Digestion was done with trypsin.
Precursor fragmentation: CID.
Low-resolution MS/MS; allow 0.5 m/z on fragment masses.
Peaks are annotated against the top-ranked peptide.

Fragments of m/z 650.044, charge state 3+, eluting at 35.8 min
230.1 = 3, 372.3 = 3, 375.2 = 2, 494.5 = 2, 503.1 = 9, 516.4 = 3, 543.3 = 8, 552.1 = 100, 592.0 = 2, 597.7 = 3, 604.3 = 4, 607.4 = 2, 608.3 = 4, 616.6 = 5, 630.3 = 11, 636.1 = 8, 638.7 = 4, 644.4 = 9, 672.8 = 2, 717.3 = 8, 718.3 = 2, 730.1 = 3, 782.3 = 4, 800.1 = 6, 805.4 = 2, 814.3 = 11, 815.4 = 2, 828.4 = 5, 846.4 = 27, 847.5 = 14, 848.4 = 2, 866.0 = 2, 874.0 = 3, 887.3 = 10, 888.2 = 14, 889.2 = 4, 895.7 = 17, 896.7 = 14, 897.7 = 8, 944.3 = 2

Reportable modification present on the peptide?
The answer is yes: a TMT 6/10/11-plex tag on the N-terminus and a TMT 6/10/11-plex tag on K2.

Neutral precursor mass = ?
First m/z − 1.00728, then × 3: 1947.110 Da.

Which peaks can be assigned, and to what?
604.3 [y6]; 717.3 [y7]; 846.4 [y8]; 372.3 [b2++]; 494.5 [b4++]; 552.1 [b5++]; 616.6 [b6++]; 672.8 [b7++]; 730.1 [b9++]; 814.3 [b11++]; 887.3 [b12++]; 375.2 [y3-H2O]; 828.4 [y8-H2O]; 607.4 [b6-H2O++]; 644.4 [parent-H2O+++]; 718.3 [y7 M+1]; 847.5 [y8 M+1]

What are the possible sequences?
1) [TMT6plex]-RK[TMT6plex]PFDEIGGPAFR (confidence 0.99)

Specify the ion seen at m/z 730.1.
m/z 730.1 is b9++: the first 9 residues (RKPFDEIGG), charge 2+.